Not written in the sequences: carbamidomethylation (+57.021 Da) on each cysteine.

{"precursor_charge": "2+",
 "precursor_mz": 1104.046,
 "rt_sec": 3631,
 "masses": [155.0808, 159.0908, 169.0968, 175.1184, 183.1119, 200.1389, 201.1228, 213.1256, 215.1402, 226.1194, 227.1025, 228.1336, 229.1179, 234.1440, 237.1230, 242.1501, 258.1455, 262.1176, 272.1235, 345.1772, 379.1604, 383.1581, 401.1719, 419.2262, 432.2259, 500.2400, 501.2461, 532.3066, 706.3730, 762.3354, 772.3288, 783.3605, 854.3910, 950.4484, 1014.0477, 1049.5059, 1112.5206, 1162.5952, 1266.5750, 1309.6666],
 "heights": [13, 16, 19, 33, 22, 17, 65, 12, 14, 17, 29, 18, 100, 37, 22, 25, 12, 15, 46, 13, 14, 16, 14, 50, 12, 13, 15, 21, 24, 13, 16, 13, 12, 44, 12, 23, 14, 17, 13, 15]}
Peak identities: y2 = 234.1440; y4 = 419.2262; y5 = 532.3066; y7 = 706.3730; y9 = 950.4484; y10 = 1049.5059; y11 = 1162.5952; y12 = 1309.6666; b2 = 229.1179; b5 = 500.2400; y3-17 = 345.1772; a2 = 201.1228; internal-SLG = 258.1455; internal-NF = 262.1176; internal-VGD = 272.1235
Leading candidate: VEVGDLGNNFLVDESSLGQSK (confidence 99%)
Elemental formula: C94H151N25O36
Calculated monoisotopic mass: 2206.0754 Da
Explained intensity: 54%
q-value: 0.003
Measured neutral mass: 2206.077 Da
Order not fixed by the main ion series: V1-E2, V3-D5, L6-N9, D13-E14, G18-Q19, S20-K21

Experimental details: Proteins were subjected to digestion with trypsin. The technique used to fragment the peptides was HCD.